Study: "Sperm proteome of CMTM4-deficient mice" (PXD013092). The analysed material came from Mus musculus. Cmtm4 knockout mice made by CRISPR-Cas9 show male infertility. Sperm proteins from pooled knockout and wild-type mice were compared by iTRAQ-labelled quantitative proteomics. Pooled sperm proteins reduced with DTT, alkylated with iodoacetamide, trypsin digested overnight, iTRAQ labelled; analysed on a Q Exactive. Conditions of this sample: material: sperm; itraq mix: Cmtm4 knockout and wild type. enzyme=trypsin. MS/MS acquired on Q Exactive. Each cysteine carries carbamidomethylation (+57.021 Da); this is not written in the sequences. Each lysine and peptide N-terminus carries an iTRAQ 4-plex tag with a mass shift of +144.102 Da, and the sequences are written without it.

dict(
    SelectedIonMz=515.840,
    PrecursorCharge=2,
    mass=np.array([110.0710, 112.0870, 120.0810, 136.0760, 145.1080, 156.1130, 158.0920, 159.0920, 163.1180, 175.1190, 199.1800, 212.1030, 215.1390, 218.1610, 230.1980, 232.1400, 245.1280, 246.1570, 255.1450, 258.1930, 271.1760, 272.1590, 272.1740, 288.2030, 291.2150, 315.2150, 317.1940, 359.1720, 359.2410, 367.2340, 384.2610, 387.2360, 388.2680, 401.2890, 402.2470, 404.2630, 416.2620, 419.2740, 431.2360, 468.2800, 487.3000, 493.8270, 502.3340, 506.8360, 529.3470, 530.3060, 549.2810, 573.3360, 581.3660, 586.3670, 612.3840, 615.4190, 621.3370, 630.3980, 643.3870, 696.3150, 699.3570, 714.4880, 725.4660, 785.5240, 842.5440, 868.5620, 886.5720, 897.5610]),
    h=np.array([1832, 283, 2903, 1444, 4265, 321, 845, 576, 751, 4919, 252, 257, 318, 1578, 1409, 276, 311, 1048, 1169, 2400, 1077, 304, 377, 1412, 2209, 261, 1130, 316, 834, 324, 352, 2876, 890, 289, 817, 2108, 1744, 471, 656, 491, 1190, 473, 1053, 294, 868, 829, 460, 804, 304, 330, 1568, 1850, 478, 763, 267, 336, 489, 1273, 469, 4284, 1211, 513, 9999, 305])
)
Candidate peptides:
1. TAVLTLIR	75%
2. TGILTLLR	20%
Another sequence also explains some of the peaks.
Precursor neutral mass: 1029.665 Da
Interpreted peaks (top candidate): y1 = 175.1190 | y2 = 288.2030 | y3 = 401.2890 | y4 = 502.3340 | y5 = 615.4190 | y6 = 714.4880 | y7 = 785.5240 | b1 = 246.1570 | b2 = 317.1940 | b3 = 416.2620 | b4 = 529.3470 | b5 = 630.3980 | y1-17 = 158.0920 | y2-17 = 271.1760 | y3-17 = 384.2610 | b5-18 = 612.3840 | b6-18 = 725.4660 | a1 = 218.1610 | a3 = 388.2680 | precursor-18^2+ = 506.8360 | imm. R-17 = 112.0870 | whole tag = 145.1080